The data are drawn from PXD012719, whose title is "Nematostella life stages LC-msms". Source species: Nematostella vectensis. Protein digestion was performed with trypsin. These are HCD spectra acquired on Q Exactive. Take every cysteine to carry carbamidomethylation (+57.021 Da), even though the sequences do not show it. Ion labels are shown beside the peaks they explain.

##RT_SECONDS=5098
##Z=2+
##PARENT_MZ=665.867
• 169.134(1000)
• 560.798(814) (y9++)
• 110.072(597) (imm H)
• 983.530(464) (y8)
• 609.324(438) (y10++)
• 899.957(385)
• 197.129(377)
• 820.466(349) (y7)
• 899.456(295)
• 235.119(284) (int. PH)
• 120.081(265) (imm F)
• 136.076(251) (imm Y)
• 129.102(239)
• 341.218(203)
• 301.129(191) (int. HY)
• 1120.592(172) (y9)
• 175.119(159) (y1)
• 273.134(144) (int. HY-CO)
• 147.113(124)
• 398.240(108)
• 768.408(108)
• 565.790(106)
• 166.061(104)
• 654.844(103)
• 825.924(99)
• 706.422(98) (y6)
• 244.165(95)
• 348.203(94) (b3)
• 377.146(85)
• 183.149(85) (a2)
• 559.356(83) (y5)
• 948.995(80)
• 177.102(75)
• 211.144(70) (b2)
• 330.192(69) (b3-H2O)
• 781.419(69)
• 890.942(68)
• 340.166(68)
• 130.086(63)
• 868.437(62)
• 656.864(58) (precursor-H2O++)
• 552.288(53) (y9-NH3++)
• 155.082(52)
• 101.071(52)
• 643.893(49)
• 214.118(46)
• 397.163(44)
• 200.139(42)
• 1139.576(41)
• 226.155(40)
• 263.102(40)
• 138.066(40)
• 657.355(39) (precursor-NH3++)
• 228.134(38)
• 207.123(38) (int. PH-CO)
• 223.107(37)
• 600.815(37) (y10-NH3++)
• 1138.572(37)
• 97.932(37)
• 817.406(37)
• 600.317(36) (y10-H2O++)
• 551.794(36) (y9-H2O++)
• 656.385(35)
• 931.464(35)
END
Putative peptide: IPHYNFGTLLR
ID confidence: high, 99%
Modifications: none | Elemental formula: C63H95N17O15 | Calculated monoisotopic mass: 1329.7194 Da | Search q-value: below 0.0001 | Protein: Polysaccharide biosynthesis domain-containing protein (NEMVEDRAFT_v1g36078, A7RIJ4)